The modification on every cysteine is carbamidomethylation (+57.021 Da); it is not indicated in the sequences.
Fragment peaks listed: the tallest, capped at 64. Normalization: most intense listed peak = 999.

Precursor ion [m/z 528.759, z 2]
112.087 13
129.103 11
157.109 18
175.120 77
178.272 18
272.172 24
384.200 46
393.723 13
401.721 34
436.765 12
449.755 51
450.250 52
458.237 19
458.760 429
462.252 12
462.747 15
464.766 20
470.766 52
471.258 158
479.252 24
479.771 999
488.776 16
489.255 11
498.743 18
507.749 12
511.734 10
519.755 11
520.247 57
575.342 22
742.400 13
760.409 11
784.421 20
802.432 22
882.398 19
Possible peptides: unknown

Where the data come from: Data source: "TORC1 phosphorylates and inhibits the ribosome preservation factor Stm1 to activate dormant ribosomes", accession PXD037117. Species in the dataset: Saccharomyces cerevisiae and Homo sapiens. Acquisition was done on Orbitrap Fusion Lumos.